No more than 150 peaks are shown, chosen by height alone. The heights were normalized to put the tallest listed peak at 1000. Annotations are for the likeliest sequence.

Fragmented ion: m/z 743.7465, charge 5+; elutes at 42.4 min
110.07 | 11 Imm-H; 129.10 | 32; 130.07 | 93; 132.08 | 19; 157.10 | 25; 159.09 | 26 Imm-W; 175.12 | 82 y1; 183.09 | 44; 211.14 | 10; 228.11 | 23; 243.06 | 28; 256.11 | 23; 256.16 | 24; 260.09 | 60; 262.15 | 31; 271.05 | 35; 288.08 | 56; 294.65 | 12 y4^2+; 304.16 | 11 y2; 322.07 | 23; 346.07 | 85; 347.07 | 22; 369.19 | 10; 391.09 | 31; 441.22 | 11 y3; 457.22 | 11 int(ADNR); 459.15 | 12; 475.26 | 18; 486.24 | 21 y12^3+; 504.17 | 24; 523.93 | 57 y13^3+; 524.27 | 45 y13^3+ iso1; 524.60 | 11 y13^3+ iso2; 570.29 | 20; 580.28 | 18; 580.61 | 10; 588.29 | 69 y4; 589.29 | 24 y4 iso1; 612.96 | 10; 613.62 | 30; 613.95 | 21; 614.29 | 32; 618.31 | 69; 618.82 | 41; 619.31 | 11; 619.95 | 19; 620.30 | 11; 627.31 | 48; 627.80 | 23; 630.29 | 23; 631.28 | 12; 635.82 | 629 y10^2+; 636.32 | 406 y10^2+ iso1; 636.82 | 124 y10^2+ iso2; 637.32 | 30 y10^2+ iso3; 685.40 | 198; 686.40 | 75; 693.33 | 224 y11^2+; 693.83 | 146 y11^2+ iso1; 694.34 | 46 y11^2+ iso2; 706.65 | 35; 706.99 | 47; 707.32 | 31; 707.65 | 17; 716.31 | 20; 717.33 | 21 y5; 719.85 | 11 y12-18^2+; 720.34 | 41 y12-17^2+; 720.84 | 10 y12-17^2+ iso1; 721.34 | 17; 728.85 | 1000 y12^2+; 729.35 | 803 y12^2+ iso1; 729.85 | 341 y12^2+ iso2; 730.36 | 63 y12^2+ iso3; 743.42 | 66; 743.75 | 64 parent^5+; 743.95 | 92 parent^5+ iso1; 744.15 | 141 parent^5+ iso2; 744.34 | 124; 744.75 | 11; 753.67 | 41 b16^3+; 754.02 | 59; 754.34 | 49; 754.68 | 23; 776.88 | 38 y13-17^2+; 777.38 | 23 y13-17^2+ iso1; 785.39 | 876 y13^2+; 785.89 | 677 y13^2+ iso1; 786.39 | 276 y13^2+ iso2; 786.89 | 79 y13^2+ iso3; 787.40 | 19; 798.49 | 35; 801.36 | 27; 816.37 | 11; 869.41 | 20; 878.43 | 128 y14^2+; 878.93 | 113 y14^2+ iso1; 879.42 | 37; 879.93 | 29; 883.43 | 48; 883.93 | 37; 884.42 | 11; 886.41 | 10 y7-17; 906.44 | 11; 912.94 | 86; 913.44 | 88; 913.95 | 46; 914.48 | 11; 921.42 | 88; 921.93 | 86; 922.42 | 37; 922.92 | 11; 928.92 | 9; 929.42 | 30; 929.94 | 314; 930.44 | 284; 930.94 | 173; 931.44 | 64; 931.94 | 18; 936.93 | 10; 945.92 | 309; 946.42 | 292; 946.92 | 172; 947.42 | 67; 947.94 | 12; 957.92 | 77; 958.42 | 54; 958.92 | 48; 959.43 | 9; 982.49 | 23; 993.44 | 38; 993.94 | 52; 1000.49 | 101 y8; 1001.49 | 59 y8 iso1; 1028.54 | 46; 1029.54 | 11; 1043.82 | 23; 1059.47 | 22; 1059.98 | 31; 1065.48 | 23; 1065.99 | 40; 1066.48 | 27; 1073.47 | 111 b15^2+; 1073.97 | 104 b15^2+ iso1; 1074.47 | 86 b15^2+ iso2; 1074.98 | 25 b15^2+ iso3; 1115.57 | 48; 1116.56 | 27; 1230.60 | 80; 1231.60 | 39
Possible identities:
* [Carbamyl]-WKSQPKKFC[Carbamidomethyl]DYC[Carbamidomethyl]KC[Carbamidomethyl]WIADNRPSVEFHER 90%
Elemental formula: C164H240N48O46S3 | Calculated monoisotopic mass: 3713.7078 Da | Precursor error: -3.2 ppm | Matched intensity: 59% | Cleavages seen: 11 of 27 | Protein match: WW domain-binding protein 4 (WBP4, O75554) | Location: 5-32 | Order not shown by the fragments: W1-C14, N19-R20, P21-V23

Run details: The sample under study is from Homo sapiens. The fragments were produced by HCD.